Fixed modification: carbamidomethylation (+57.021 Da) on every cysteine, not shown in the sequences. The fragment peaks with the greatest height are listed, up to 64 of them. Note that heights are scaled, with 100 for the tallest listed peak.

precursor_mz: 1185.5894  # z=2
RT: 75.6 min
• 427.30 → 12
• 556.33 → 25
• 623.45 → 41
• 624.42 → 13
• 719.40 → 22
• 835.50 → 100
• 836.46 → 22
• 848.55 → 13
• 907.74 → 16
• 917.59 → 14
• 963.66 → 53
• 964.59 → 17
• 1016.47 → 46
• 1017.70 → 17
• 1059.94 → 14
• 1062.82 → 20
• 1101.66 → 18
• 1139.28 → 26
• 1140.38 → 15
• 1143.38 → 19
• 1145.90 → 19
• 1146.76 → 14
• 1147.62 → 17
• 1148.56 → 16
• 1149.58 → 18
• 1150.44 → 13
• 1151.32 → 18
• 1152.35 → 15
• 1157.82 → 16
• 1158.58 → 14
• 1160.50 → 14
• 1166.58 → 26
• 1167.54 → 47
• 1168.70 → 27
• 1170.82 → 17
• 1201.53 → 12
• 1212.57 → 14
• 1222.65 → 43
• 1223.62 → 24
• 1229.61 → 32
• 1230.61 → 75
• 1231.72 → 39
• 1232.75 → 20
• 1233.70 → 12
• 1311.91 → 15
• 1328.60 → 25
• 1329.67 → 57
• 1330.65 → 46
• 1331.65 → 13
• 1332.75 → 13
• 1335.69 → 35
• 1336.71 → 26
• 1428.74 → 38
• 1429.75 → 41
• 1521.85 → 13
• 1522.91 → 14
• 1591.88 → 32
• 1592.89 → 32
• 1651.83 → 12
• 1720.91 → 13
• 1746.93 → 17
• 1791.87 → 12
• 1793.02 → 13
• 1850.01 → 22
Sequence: unidentified
Precursor neutral mass: 2369.164 Da

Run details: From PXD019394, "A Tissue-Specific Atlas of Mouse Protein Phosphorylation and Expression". Sample source (organism): Mus musculus. Conditions of this sample: run type: fraction series; material: brain; extract: whole proteome, in-gel tryptic digest; fraction: 9. Protein digestion was performed with trypsin. Instrument: LTQ Orbitrap, CID. The fragment scans are low resolution (about ±0.5 m/z).